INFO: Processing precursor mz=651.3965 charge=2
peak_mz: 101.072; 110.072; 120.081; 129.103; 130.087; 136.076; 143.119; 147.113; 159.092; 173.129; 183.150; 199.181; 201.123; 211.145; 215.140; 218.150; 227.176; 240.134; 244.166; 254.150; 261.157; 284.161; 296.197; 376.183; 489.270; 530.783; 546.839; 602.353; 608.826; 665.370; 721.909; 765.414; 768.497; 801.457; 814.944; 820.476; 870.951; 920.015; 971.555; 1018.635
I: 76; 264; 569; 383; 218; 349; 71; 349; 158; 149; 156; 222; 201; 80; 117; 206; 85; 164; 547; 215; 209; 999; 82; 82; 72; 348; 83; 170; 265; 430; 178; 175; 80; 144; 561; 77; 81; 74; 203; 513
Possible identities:
  TIS[-18.0106]ALSVFLGLAK	favoured
  TISALS[-18.0106]VFLGLAK	outside chance
Too few site-determining ions to place the modification firmly.
Protein: Long-chain fatty acid transport protein 5 (Slc27a5, Q4LDG0)
Position in protein: 183-195
Protein's organism: Mus musculus
Observed mass: 1300.778 Da
Fragment ions (top candidate):
ion	m/z
b3	284.161
imm F	120.081
y10	1018.635
y1-H2O	129.103
y1	147.113
y1-NH3	130.087
IS[-18.0106]A internal	254.150
y2	218.150
b10	971.555
y2-NH3	201.123
b8	801.457
b2	215.140

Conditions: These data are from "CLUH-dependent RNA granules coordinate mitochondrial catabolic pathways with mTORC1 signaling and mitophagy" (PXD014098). The sample under study is from Mus musculus. Experimental condition: material: primary hepatocytes; genotype: liver-specific Cluh knockout. The proteins underwent trypsin digestion. Recorded with HCD fragmentation (instrument: Q Exactive).